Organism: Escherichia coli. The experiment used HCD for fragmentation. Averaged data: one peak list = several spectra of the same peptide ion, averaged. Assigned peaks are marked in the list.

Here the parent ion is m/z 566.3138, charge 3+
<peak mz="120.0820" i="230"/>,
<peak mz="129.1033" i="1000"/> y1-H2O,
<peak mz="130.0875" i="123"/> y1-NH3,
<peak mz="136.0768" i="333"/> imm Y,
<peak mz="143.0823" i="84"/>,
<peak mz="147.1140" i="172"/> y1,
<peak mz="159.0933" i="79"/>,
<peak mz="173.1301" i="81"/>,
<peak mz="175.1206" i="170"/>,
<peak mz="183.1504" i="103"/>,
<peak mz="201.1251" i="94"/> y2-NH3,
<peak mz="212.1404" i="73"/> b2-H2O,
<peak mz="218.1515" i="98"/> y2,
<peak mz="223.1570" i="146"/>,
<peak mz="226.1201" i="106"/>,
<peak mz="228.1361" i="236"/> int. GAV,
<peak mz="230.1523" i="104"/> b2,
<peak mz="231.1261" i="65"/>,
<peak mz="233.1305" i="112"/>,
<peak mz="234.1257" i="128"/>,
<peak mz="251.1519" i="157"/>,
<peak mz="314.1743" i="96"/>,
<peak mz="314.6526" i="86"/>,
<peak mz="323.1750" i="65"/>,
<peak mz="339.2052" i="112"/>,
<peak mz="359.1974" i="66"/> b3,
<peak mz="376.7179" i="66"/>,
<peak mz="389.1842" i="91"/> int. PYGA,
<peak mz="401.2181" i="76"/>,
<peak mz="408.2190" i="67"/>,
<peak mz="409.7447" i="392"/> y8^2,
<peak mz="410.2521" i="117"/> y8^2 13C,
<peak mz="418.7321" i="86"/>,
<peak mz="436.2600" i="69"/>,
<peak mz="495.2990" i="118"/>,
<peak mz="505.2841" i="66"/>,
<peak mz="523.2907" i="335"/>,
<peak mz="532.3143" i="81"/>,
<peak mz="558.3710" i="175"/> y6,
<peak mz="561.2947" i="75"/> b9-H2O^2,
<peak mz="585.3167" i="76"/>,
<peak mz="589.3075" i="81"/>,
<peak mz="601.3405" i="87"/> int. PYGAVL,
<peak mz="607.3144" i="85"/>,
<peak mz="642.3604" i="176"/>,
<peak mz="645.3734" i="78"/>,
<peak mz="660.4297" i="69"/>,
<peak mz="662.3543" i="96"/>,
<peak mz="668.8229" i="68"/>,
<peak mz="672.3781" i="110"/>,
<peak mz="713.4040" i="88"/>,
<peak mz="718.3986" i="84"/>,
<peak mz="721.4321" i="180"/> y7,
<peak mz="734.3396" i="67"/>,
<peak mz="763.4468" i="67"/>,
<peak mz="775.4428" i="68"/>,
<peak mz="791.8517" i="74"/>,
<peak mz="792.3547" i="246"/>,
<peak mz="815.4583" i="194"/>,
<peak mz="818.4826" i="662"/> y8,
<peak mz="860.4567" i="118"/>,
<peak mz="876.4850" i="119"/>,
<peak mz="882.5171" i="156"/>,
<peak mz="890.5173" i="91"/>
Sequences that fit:
1) TKESYK(carb)VPYGAVLAK 90%
Modified residues: carbamylation on K6; Elemental formula: C78H125N19O23; Theoretical neutral mass: 1695.9196 Da; Protein match: DNA-directed RNA polymerase subunit beta' (rpoC, P0A8T7); Position in protein: 991-1005; Taxon: Escherichia coli; Order taken from the database: T1-K2, S4-V7, G10-L13